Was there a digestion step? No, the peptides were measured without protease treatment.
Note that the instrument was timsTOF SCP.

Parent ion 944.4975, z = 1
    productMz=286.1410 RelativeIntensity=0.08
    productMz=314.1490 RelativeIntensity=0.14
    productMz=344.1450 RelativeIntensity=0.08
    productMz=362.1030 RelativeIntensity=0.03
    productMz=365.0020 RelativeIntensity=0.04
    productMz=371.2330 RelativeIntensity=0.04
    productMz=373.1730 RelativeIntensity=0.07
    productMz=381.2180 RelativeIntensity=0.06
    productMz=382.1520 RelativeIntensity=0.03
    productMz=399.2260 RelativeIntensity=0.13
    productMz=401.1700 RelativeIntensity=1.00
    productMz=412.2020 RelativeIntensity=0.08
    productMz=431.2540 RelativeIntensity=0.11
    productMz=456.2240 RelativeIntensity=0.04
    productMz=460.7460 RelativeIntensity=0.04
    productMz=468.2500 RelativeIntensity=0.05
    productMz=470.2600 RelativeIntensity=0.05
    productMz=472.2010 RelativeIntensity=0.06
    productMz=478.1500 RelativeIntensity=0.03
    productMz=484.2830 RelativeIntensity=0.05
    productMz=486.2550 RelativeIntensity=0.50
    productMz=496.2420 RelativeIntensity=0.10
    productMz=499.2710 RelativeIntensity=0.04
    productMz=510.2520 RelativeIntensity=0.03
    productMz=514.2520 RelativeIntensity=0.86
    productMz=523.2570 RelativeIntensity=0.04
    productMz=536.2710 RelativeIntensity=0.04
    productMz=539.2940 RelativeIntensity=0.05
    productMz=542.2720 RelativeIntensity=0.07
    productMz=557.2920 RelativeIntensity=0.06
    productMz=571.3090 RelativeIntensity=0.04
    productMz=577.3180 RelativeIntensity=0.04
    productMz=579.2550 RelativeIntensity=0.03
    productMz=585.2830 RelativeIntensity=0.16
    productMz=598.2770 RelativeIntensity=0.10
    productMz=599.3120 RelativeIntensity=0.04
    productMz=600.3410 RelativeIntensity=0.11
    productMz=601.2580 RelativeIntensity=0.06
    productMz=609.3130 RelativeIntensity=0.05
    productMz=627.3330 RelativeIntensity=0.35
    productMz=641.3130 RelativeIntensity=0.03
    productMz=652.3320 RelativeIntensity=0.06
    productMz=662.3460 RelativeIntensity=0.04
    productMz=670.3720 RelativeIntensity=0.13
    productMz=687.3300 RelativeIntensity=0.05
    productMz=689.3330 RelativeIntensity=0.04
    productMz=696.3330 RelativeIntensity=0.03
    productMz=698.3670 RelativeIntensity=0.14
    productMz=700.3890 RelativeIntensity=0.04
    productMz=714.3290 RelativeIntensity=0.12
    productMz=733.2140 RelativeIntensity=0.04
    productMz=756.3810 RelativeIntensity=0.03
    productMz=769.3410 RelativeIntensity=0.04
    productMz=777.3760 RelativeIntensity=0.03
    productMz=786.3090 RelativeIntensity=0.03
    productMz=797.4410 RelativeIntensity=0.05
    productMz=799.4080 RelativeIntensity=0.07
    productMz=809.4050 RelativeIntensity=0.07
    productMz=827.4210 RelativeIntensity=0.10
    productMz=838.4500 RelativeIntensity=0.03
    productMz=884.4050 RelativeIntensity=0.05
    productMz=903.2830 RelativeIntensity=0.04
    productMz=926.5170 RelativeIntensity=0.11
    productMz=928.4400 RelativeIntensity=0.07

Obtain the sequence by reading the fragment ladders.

Precursor: m/z 944.4975; charge: 1+; neutral mass: 943.490 Da.

b ladder, read from the N-terminal end, beginning with a proton (1.007):
b ion 344.1450: +343.1377 = an open gap
b ion 401.1700: +57.0250 = G
b ion 514.2520: +113.0820 = L/I
b ion 627.3330: +113.0810 = L/I
b ion 698.3670: +71.0340 = A
b ion 827.4210: +129.0540 = E
MH+ - H2O - last b ion: 99.07 = V

These singly charged ions give only part of the sequence: <gap 343.1377>GLLAEV. L stands for leucine or isoleucine, which have the same mass.

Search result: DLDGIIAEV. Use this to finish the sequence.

The gap of 343.1377 is DLD, calculated 343.138.
Total: 943.486 Da calculated, 943.490 Da from the precursor.

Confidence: 0.99
Peak labels: 401.1700 -> b4; 514.2520 -> b5; 486.2550 -> a5; 627.3330 -> b6; 698.3670 -> b7; 670.3720 -> a7; 399.2260 -> internal LDGI; 431.2540 -> y4; 496.2420 -> b5-H2O; 827.4210 -> b8; 286.1410 -> internal LDG; 344.1450 -> b3; 809.4050 -> b8-H2O; 373.1730 -> a4; 609.3130 -> b6-H2O